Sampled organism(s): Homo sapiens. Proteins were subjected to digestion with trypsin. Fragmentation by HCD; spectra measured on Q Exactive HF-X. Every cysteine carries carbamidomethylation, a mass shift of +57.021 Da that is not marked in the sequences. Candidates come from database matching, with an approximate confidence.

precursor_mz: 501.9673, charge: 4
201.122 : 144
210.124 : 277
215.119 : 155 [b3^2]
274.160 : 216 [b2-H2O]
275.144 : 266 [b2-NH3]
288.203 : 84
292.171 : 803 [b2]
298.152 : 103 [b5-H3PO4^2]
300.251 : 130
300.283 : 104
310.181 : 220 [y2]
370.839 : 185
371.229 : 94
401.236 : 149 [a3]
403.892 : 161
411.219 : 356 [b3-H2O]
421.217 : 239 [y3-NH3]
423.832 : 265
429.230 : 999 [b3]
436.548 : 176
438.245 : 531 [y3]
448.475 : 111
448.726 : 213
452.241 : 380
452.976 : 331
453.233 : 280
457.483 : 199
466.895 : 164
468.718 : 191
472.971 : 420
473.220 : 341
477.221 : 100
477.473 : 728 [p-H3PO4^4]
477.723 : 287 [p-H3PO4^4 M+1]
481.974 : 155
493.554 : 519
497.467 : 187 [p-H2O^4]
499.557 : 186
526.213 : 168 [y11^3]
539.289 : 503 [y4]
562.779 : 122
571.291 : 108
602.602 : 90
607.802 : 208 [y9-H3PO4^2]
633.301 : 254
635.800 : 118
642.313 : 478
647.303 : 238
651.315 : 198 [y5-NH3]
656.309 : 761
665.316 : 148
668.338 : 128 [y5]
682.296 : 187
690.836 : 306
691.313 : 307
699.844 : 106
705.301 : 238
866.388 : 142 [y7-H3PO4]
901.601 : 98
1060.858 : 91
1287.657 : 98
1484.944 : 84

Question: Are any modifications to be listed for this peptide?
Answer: Yes. Modification list: a heavy SILAC label on R2, phosphorylation on S5, a heavy SILAC label on R7, phosphorylation on S8 and a heavy SILAC label on R14.

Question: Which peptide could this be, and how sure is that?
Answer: ER(+6)HPS(ph)WR(+6)S(ph)EETQER(+6)
Match probability: 0.99

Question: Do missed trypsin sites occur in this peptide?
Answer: Missed sites: 0.

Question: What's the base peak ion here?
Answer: It is b3 at m/z 429.230: the first 3 residues (ERH), charge 1+.

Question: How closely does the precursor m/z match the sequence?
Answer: The error is +0.7 ppm relative to the theoretical m/z of 501.9669.

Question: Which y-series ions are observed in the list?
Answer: y2, y3, y4, y5 and y11.